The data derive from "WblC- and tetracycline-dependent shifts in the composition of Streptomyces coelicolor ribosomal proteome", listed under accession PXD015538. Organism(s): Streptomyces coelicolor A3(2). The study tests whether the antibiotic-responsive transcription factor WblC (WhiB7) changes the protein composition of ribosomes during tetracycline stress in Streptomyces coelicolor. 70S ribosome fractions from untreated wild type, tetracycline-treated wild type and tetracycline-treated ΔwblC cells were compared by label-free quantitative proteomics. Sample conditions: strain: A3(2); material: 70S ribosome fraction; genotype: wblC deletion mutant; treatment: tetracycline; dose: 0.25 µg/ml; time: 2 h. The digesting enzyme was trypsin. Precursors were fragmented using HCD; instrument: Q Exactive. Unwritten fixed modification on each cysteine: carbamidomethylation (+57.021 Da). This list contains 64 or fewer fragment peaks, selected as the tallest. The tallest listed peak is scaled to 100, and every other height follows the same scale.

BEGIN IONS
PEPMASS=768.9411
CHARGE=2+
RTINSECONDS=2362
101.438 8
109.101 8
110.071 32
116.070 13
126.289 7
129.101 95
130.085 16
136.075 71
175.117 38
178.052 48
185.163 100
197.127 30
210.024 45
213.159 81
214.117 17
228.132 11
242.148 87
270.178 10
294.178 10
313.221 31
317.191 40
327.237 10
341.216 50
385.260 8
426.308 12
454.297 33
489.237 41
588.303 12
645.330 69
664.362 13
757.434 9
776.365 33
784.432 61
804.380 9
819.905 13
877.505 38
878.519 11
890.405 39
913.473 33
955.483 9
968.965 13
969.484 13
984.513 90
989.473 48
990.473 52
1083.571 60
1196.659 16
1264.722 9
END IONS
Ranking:
1. AGIVLVAEGNPNRVK	90%
Formula: C67H117N21O20
Calculated monoisotopic mass: 1535.8784 Da
Precursor error: -7.0 ppm
Bond coverage: 6 of 14
Source protein: Integral membrane protein (SCO2196, Q9S2P0)
Observed mass: 1535.868 Da
Residues whose order the peaks leave open: A1-I3, G9-K15
Peak identities: y1-H2O (129.101) | y9 (984.513) | b3 (242.148) | y7 (784.432) | y10 (1083.571) | b4 (341.216) | b5 (454.297) | y8 (913.473) | a4 (313.221) | y1-NH3 (130.085) | y11 (1196.659) | int GIV (270.178)